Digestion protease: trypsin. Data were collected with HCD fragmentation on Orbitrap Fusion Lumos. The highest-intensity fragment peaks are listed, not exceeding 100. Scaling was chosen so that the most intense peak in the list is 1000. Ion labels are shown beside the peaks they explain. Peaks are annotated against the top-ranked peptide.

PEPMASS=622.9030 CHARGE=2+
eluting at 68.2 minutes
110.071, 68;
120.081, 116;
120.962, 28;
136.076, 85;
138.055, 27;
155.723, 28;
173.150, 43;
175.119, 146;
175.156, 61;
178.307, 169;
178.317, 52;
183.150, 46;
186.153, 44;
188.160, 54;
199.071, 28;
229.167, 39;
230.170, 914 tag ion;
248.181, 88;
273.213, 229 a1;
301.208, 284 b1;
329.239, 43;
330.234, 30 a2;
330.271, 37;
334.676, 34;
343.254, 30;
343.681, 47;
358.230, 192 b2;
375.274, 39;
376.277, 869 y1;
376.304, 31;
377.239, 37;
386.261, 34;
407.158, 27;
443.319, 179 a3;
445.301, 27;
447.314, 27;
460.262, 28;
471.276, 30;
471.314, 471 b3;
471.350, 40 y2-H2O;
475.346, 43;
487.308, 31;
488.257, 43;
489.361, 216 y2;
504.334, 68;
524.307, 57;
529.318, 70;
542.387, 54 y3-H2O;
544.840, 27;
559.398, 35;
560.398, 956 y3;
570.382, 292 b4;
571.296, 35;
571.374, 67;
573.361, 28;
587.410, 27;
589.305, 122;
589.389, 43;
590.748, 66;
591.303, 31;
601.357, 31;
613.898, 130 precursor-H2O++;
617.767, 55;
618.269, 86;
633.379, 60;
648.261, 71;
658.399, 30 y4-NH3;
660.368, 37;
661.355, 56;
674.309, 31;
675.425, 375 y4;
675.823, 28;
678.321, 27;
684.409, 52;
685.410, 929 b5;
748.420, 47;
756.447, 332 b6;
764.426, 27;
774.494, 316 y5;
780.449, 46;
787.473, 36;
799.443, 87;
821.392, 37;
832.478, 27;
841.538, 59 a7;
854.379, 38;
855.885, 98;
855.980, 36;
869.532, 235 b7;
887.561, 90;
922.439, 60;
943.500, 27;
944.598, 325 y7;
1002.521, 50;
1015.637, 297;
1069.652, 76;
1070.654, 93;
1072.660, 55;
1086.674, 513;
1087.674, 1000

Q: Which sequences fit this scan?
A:
#1 [TMT6plex]-AGLVN[Deamidated]ALK[TMT6plex] (99%)

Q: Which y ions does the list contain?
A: y1, y2, y3, y4, y5 and y7.

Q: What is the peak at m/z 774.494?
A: m/z 774.494 = y5; the last 5 residues (VNALK), charge 1+.

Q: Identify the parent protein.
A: Nucleosome assembly protein 1;1 (NAP1;1, Q9SZI2), residues 23 to 30; number of other genes with the same peptide: 11.